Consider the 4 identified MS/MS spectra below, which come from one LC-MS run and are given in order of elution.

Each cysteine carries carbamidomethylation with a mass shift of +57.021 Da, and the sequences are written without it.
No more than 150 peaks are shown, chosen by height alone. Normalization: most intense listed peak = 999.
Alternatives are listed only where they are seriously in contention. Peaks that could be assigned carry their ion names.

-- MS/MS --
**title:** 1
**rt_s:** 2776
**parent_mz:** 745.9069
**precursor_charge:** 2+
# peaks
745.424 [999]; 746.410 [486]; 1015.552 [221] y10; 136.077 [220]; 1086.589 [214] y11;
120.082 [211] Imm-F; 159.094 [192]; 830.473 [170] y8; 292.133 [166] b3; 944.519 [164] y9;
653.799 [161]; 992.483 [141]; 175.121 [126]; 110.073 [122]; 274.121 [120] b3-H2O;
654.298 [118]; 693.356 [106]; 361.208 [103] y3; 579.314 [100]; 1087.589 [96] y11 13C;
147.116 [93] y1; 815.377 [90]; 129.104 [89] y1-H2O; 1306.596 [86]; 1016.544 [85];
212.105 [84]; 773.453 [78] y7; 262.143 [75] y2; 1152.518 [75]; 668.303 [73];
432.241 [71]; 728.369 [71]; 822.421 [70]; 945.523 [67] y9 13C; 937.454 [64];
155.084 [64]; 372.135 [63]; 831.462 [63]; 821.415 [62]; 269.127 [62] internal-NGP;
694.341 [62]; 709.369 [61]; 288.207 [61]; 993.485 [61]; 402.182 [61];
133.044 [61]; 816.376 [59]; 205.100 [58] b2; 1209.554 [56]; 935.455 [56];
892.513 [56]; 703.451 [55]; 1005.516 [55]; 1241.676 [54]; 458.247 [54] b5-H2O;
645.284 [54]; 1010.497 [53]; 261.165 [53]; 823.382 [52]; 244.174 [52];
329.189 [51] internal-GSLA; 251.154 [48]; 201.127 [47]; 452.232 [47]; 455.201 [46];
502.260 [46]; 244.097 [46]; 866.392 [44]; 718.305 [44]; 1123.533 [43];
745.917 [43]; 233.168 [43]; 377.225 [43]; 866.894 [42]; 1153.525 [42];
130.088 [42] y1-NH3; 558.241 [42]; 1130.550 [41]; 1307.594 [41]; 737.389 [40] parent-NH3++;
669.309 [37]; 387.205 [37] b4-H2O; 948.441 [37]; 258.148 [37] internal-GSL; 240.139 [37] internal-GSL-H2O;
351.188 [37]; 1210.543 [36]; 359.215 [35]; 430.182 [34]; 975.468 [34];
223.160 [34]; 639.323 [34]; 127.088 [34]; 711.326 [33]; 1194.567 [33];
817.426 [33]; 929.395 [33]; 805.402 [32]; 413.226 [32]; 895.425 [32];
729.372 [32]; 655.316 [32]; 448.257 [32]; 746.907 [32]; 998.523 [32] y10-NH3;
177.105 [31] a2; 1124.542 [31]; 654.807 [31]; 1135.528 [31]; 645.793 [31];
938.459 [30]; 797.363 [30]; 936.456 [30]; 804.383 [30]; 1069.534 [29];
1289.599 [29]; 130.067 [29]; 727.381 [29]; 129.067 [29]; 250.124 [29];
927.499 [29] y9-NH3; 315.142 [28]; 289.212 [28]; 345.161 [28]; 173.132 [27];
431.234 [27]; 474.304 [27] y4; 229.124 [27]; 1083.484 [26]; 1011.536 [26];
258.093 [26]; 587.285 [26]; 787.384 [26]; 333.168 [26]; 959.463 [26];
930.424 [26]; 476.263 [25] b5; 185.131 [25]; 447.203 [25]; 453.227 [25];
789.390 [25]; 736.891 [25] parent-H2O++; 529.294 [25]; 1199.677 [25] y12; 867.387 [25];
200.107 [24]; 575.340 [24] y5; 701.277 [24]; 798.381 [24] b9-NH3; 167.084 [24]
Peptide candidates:
1. FGSLAANGPTTLVDK, probability 0.99
Monoisotopic mass: 1489.7777 Da
Mass error: +14.5 ppm
Residues whose order the peaks leave open: F1-G2, P9-T10

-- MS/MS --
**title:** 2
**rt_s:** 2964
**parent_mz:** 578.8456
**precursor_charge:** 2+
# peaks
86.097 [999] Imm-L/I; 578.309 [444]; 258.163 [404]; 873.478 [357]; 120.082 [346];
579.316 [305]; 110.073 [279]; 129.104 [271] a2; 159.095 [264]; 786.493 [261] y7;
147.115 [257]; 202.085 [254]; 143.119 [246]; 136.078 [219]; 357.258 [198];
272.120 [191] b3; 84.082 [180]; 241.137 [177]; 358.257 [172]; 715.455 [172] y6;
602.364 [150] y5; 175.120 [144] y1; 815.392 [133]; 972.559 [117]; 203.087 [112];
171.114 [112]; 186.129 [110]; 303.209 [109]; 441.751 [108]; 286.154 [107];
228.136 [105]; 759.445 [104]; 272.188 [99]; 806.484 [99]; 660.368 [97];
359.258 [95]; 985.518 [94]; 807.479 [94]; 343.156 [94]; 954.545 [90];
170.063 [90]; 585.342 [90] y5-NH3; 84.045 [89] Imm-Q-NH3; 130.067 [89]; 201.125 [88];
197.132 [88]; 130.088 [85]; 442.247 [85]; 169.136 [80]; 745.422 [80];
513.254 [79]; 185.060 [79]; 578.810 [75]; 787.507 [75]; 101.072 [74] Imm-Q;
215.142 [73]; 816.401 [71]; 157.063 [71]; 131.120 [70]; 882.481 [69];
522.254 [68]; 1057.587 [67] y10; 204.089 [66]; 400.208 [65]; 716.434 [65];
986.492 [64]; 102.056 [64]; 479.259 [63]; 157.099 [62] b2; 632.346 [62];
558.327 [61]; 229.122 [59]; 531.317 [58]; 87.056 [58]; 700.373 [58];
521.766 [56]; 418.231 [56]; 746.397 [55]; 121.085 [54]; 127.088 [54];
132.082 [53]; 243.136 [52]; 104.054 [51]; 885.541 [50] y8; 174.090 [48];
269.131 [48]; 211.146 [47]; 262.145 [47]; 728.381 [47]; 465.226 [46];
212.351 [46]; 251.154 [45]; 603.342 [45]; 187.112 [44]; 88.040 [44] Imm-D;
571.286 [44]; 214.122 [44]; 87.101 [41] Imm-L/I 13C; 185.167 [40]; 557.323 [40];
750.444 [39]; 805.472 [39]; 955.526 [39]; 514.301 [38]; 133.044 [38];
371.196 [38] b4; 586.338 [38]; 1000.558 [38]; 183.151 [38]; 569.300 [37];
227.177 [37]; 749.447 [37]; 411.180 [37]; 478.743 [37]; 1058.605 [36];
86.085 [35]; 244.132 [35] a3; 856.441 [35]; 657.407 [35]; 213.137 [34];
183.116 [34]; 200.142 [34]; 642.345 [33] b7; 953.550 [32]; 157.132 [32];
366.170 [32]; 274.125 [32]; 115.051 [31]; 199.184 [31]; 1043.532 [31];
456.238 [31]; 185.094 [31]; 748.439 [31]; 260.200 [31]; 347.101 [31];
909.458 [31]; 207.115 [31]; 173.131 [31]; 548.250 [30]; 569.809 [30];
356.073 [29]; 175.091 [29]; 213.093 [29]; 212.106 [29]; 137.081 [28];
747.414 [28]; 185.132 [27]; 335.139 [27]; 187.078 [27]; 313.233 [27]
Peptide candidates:
1. VGDVALSQIVR, probability 0.85
2. another sequence or form, probability 0.15
Monoisotopic mass: 1155.6612 Da
Mass error: +13.4 ppm
Residues whose order the peaks leave open: Q8-V10

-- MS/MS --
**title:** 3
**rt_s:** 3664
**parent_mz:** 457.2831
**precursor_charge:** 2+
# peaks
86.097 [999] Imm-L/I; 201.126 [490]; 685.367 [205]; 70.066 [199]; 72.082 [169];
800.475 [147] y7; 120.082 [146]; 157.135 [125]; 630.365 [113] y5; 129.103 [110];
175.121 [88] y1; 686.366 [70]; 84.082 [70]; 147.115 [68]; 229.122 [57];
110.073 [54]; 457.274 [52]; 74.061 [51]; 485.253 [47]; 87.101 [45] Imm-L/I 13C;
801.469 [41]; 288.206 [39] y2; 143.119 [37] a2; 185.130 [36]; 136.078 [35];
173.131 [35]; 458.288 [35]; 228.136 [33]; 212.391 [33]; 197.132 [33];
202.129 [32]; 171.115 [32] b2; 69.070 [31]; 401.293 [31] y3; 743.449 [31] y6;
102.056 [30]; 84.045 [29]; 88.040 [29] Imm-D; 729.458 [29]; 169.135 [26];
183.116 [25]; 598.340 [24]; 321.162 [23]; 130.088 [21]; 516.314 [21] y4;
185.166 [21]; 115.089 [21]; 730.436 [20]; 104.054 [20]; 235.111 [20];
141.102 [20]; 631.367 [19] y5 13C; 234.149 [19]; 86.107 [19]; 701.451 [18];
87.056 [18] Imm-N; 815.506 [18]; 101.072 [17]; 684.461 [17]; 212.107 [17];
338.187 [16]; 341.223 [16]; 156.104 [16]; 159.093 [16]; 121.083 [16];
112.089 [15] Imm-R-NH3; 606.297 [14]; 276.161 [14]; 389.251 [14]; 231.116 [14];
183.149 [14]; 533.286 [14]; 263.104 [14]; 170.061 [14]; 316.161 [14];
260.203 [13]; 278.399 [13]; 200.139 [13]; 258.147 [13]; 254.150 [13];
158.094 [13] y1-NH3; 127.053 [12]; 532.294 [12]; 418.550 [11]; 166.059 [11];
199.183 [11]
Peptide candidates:
1. IGINDIIR, probability 0.95
Monoisotopic mass: 912.5393 Da
Mass error: +13.5 ppm
Residues whose order the peaks leave open: none

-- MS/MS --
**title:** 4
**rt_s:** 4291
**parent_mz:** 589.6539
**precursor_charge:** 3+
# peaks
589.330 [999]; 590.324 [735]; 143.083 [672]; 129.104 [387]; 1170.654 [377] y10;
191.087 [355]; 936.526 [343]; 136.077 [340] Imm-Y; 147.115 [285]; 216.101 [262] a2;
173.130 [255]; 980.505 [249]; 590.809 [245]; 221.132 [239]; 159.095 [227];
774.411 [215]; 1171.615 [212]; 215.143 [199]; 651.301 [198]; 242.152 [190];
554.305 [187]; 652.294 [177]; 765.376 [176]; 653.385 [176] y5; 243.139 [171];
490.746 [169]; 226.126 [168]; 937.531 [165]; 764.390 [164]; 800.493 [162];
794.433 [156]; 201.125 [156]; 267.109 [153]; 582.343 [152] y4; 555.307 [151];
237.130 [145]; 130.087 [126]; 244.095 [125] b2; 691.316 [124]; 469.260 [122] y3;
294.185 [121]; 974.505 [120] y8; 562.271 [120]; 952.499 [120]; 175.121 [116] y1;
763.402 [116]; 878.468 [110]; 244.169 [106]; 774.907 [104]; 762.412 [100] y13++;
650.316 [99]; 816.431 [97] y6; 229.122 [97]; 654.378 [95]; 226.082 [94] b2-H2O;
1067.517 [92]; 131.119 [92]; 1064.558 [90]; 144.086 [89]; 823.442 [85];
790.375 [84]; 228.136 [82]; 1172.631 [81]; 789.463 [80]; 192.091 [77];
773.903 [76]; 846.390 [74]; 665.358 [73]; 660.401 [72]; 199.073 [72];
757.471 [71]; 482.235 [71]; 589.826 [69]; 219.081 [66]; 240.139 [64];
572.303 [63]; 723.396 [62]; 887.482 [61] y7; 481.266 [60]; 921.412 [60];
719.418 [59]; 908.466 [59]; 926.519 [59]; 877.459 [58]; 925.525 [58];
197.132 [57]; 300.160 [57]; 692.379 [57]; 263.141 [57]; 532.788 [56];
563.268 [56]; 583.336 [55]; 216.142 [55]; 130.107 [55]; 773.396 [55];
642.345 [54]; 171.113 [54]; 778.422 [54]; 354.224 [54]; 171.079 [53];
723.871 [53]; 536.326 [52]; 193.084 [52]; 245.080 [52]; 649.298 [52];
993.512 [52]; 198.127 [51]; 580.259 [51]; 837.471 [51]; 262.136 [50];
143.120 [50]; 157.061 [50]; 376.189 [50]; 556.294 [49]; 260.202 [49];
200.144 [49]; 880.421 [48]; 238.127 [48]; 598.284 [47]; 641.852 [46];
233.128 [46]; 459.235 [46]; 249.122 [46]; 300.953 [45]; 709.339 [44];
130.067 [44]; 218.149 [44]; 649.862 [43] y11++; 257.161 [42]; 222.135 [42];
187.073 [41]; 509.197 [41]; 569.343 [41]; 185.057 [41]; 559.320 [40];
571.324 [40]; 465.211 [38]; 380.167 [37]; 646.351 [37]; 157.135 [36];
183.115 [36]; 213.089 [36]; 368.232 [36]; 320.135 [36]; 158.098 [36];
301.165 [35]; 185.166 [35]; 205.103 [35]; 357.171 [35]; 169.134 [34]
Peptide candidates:
1. NEPQKPVSAYALFFR, probability 0.99
Monoisotopic mass: 1765.9152 Da
Mass error: +14.0 ppm
Residues whose order the peaks leave open: N1-E2, P3-Q4, P6-V7

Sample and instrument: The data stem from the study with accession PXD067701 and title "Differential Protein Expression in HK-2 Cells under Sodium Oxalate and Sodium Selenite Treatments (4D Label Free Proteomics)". The origin of the sample is Homo sapiens. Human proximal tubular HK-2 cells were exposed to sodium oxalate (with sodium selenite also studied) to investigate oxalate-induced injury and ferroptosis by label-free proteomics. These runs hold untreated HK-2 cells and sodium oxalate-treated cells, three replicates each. Proteolysis: trypsin. For these measurements the instrument was Q Exactive and fragmentation was done by HCD.